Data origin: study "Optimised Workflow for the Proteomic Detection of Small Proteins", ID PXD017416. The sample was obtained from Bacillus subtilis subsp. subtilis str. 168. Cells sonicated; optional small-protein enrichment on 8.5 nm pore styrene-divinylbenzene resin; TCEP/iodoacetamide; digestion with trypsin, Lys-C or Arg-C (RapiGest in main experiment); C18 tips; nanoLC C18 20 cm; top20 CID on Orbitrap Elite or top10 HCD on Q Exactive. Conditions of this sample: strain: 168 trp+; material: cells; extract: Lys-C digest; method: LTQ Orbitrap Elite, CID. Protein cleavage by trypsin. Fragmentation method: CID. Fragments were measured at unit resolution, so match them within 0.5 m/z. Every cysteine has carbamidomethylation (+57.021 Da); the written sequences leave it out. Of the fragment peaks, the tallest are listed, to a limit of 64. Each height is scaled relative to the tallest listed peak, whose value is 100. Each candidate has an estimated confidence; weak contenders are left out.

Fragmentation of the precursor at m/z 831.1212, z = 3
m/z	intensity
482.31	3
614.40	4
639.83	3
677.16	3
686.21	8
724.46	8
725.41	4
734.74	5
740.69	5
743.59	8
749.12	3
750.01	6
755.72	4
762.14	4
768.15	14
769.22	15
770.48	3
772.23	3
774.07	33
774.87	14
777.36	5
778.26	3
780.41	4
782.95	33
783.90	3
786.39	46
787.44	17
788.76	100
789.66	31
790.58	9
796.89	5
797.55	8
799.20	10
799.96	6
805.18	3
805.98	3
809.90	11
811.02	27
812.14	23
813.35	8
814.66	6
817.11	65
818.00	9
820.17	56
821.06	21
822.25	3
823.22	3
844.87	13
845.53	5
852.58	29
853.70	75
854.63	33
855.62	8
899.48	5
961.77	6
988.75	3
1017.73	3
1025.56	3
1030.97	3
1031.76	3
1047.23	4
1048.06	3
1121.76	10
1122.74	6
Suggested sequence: [Carbamyl]-EQLRTDLPAFRPGDTLRVHVK
Conf.: very low
Identified fragments:
m/z 482.31: y4
m/z 774.07: y20+++
m/z 786.39: b6
m/z 787.44: b6 isotope
m/z 820.17: b14++
m/z 852.58: y7
m/z 853.70: y15++
m/z 899.48: b7
m/z 961.77: y17++
m/z 1121.76: y10
m/z 1122.74: y10 isotope